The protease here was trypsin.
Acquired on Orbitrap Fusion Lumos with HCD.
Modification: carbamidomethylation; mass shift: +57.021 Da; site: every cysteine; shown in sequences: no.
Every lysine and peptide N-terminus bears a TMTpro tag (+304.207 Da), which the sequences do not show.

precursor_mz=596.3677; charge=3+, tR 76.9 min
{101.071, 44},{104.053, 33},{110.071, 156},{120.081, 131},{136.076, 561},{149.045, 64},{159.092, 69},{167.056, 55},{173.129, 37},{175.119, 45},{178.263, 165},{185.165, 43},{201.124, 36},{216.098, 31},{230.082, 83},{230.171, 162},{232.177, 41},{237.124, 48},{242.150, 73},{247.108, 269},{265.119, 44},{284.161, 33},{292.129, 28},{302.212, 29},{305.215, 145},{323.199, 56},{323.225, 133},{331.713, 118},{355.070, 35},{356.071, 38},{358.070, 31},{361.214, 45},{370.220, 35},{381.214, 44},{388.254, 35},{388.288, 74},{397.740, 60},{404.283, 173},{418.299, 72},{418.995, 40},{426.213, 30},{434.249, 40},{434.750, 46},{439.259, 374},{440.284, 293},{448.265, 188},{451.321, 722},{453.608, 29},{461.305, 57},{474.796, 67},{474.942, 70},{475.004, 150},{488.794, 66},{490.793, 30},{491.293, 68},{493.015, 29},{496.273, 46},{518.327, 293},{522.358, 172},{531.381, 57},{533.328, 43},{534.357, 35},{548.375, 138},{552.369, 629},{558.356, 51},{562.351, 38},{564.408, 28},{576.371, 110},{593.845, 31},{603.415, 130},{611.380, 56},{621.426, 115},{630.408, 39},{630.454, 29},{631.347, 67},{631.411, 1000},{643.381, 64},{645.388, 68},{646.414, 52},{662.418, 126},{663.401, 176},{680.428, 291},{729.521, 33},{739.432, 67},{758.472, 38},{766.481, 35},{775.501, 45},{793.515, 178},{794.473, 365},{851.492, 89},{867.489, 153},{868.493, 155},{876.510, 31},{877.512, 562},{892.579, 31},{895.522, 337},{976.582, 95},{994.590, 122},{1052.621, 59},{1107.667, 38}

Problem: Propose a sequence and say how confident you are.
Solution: VGGIYTVLQTK
Probability: 0.99
Could also be: -

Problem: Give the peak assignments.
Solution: y_1 451.321 | y_2 552.369 | y_3 680.428 | y_4 793.515 | y_5 892.579 | b_1 404.283 | b_2 461.305 | b_3 518.327 | b_4 631.411 | b_5 794.473 | b_6 895.522 | b_7 994.590 | b_8 1107.667 | y_2-H2O 534.357 | y_3-H2O 662.418 | y_3-NH3 663.401 | y_3-H2O(2+) 331.713 | y_4-H2O 775.501 | y_4-H2O(2+) 388.254 | b_6-H2O 877.512 | b_7-H2O 976.582 | a_4 603.415 | a_5 766.481 | internal TV-CO 173.129 | internal TV 201.124 | internal YT-CO 237.124 | internal LQ 242.150 | internal YT-H2O 247.108 | internal YT 265.119 | immonium Q 101.071 | immonium Y 136.076 | tag ion 305.215

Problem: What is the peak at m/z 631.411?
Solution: That's b_4 at m/z 631.411, in other words the first 4 residues (VGGI), charge 1+.

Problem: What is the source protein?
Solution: Glycogen [starch] synthase, muscle (Gys1, Q9Z1E4), residues 40 to 50.

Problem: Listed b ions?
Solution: b1, b2, b3, b4, b5, b6, b7 and b8.

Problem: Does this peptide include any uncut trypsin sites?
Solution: No site was missed.